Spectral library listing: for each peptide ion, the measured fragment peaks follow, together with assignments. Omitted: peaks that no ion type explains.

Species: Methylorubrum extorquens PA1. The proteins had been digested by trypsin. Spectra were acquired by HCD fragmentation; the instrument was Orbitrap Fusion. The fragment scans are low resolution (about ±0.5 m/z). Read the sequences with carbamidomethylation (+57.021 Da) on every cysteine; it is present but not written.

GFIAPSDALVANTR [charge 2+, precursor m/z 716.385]
175.1 667 = y1
177.1 912 = a2
187.0 523 = b2-18
205.1 5127 = b2
276.1 851 = y2
300.2 680 = b3-18
318.1 10000 = b3
361.1 1628 = a4
371.2 763 = b4-18
389.3 2847 = b4
458.4 603 = a5
461.4 2333 = y4
513.4 1044 = y10-18(2+)
522.3 7578 = y10(2+)
543.2 1455 = y5-17
557.9 4934 = y11(2+)
560.3 3269 = y5
673.6 1759 = y6
744.5 687 = y7
859.6 1440 = y8
946.4 1284 = y9
1043.7 9575 = y10
1044.7 1670 = y10 M+1
Conf.: 99%

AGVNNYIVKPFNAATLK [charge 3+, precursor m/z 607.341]
129.1 8970 = b2
136.2 1047 = Y immonium
228.1 1788 = b3
361.2 1171 = y3
431.5 5566 = y8(2+)
456.0 1355 = b5 or y12(3+)
495.6 6611 = y9(2+)
544.8 1436 = y10(2+)
683.2 3354 = y12(2+)
740.1 4353 = y13(2+)
797.3 10000 = y14(2+)
861.7 7930 = y8
862.6 4185 = y8 M+1
989.5 2529 = y9
990.5 1382 = y9 M+1
1088.8 1304 = y10
Conf.: 99%

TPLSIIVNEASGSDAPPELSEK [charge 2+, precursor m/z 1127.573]
147.1 2512 = y1
312.3 2281 = b3
363.2 6400 = y3
364.3 1482 = y3 M+1
381.4 3824 = b4-18
399.4 2724 = b4
476.3 5539 = y4
494.4 8251 = b5-18
495.4 2034 = b5-18 M+1
512.4 3793 = b5
513.6 1492 = b5 M+1
607.5 3908 = b6-18
608.5 1438 = b6-18 M+1
625.5 3610 = b6
702.6 2651 = y6
706.6 1805 = b7-18
799.6 10000 = y7
800.6 5207 = y7 M+1
838.8 1964 = b8
870.6 2034 = y8
1111.6 1493 = y11-18
1118.9 5159 = p-18(2+)
1216.8 2522 = y12
1455.9 1969 = b15
1530.8 2068 = y15
1532.0 2188 = y15 M+1
Conf.: 99%

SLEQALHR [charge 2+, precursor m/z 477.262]
173.1 10000 = a2
175.1 2050 = y1
201.1 2888 = b2
294.2 342 = y2-18
312.2 2267 = y2 or b3-18
330.2 593 = b3
368.3 3782 = y6-18(2+)
377.2 1451 = y6(2+)
425.3 2294 = y3
426.4 410 = y3 M+1
434.1 1085 = y7(2+)
458.2 248 = b4
468.4 869 = p-18(2+)
496.4 3408 = y4
497.4 359 = y4 M+1
607.4 775 = y5-17
624.5 3555 = y5
625.5 703 = y5 M+1
753.6 4331 = y6
754.5 1173 = y6 M+1
779.6 339 = b7
Conf.: 99%

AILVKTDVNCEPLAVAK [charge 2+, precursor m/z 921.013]
129.1 1133 = y1-18
147.1 1151 = y1
185.2 1898 = b2
218.1 2017 = y2
298.3 6100 = b3
317.3 2268 = y3
444.4 925 = y8(2+)
598.6 2971 = y6 or a6
713.5 1192 = a7
723.2 3114 = y13(2+)
727.7 927 = b13(2+) or y7
772.5 1569 = y14(2+)
829.4 4794 = y15(2+)
912.3 10000 = p-18(2+)
1001.8 3212 = y9
1243.8 1386 = b11
1316.7 3585 = y12
1435.8 1213 = b13-18
1444.9 1299 = y13
1446.0 1012 = y13 M+1
Conf.: 99%